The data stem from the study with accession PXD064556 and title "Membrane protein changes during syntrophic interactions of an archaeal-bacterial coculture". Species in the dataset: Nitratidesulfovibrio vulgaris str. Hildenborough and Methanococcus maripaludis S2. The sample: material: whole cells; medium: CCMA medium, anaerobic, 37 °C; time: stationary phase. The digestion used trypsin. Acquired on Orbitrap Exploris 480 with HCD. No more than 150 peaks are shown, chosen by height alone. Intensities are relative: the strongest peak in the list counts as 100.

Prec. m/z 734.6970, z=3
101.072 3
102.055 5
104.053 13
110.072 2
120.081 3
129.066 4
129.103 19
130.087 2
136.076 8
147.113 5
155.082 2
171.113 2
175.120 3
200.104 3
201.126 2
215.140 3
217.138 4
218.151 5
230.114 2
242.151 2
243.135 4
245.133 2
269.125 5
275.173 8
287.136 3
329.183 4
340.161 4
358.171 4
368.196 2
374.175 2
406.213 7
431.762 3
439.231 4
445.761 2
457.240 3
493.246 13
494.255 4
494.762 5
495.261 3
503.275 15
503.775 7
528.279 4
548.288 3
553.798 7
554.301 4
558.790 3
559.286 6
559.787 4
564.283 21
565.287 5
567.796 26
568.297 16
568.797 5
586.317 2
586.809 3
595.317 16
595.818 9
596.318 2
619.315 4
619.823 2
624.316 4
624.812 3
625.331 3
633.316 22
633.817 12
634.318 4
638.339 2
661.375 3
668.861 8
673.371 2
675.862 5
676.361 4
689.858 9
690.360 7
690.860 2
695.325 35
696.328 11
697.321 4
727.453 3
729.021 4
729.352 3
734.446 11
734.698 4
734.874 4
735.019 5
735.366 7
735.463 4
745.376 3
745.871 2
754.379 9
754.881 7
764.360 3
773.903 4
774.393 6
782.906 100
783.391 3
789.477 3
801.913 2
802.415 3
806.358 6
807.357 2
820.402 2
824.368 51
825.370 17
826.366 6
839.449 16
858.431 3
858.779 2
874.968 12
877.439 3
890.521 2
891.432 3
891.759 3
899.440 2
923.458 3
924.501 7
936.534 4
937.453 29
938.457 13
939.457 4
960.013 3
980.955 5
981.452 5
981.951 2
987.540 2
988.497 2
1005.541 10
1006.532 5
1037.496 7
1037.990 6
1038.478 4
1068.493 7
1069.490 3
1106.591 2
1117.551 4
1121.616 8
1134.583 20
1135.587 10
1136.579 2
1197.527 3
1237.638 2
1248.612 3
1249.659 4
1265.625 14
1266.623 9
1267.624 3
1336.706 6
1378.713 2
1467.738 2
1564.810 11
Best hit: KLDRITYDEMLEMASMGAK [99%]
Modified residues: none; Molecular formula: C93H156N24O31S3; Theoretical neutral mass: 2201.0530 Da; Explained intensity: 60%; Source protein: Aspartokinase (DVU_1913, Q72AS8); Position in protein: 191-209; Protein's organism: Nitratidesulfovibrio vulgaris; Precursor neutral mass: 2201.069 Da
Annotated peaks: 101.072 is internal GA-CO, 102.055 is E immonium, 104.053 is M immonium, 129.066 is internal GA, 129.103 is y1-H2O, 130.087 is y1-NH3, 136.076 is Y immonium, 147.113 is y1, 201.126 is y2-NH3, 215.140 is internal IT, 217.138 is internal ML-CO, 218.151 is y2, 243.135 is internal LE, 245.133 is internal ML, 275.173 is y3, 374.175 is internal EML, 406.213 is y4, 445.761 is b7++, 493.246 is y5, 494.762 is b8-NH3++, 495.261 is b8-NH3++ iso1, 503.275 is b8++, 503.775 is b8++ iso1, 558.790 is b9-H2O++, 559.286 is b9-NH3++, 559.787 is b9-NH3++ iso1, 564.283 is y6, 565.287 is y6 iso1, 567.796 is b9++, 568.297 is b9++ iso1, 568.797 is b9++ iso2, 624.316 is b10-H2O++, 624.812 is b10-H2O++ iso1, 633.316 is b10++, 633.817 is b10++ iso1, 634.318 is b10++ iso2, 689.858 is b11++, 690.360 is b11++ iso1, 690.860 is b11++ iso2, 695.325 is y7, 696.328 is y7 iso1, 727.453 is b6, 729.021 is parent-NH3+++, 729.352 is parent-NH3+++ iso1, 734.698 is parent+++, 745.376 is b12-H2O++, 745.871 is b12-H2O++ iso1, 754.379 is b12++, 754.881 is b12++ iso1, 806.358 is y8-H2O, 807.357 is y8-H2O iso1, 824.368 is y8, 825.370 is y8 iso1, 890.521 is b7, 937.453 is y9, 938.457 is y9 iso1, 939.457 is y9 iso2, 980.955 is y17++, 981.452 is y17++ iso1, 981.951 is y17++ iso2, 1005.541 is b8, 1037.496 is y18++, 1037.990 is y18++ iso1, 1068.493 is y10, 1069.490 is y10 iso1, 1106.591 is a9, 1117.551 is b9-NH3, 1134.583 is b9, 1135.587 is b9 iso1, 1197.527 is y11, 1237.638 is a10, 1265.625 is b10, 1266.623 is b10 iso1, 1267.624 is b10 iso2, 1378.713 is b11